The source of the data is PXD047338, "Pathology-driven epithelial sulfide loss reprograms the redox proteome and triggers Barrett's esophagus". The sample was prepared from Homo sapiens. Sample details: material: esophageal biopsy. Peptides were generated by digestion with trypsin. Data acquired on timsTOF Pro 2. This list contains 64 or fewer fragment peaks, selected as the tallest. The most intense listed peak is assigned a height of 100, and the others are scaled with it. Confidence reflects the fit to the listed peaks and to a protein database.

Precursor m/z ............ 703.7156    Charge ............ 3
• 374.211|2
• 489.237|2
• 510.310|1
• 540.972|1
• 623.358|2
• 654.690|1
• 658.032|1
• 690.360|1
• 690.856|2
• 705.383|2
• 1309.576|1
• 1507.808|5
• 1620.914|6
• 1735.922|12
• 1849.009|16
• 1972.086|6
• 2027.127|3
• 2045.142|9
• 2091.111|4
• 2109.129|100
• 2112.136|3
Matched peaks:
| m/z | ion |
|---|---|
| 374.211 | b3+ |
| 489.237 | b4+ |
| 623.358 | y5+ |
| 690.360 | y11++ |
| 1507.808 | y12+ |
| 1620.914 | y13+ |
| 1735.922 | y14+ |
| 1849.009 | y15+ |
| 2109.129 | precursor+ |
Leading candidate: M(+15.99)LLDIKTRLEQEIATYR (prob. 90%)
Mods: oxidation on M1
Elemental formula: C92H157N25O29S
Order taken from the database: M1-L2, T7-E12, I13-R17